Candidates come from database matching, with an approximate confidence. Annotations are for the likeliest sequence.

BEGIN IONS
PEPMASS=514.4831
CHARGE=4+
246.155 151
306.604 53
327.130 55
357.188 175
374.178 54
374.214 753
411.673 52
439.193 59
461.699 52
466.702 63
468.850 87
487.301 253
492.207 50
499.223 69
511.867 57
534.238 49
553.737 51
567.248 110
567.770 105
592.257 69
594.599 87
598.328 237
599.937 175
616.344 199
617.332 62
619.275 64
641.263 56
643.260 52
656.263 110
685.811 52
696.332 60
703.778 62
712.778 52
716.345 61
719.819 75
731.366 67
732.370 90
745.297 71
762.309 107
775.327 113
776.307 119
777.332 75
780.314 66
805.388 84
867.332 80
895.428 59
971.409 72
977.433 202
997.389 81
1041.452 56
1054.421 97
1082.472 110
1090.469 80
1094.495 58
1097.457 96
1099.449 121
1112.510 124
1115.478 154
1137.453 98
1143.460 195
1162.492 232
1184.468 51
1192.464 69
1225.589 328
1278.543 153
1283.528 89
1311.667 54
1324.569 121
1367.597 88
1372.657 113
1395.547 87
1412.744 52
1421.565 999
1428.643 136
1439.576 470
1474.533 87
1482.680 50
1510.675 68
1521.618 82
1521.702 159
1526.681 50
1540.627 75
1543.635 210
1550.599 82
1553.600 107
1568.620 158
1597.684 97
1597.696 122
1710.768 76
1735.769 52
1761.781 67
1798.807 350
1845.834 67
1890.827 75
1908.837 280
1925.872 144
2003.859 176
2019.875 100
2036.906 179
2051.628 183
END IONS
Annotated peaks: y2 +AR 246.155, y3 +Q 374.214, y4 +L 487.301, y5 +E 616.344, y6 +D 731.366, y13 1597.696, y14 +L 1710.768, y15+++ +S 599.937, y16 +Q 1925.872, b11 1324.569, b12 +D 1439.576, b13 +E 1568.620, y3-NH3 357.188, y5-H2O 598.328, y16-NH3 1908.837, b3-H2O 327.130, b10-H2O 1143.460, b12-H2O 1421.565, b13-H2O 1550.599, b13-NH3++ 776.307, a13 1540.627
Hits:
* EQSLDALQTHYDELQAR, carrying a calcium ion in place of two protons (+37.947 Da) at an undetermined site [90%]
Organism: Homo sapiens
Neutral mass: 2053.903 Da

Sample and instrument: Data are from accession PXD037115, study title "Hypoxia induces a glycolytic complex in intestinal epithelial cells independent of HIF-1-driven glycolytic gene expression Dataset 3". Sample source (organism): Homo sapiens. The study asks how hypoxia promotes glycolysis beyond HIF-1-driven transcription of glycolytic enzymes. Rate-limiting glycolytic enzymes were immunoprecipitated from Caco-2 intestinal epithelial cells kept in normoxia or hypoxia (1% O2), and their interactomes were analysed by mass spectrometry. The sample: strain: Caco-2; material: cells. Proteolytic enzyme: trypsin. MS instrument: Q Exactive. These are deconvoluted peaks, so an ion of higher charge, the precursor included, can appear at its 1+ m/z.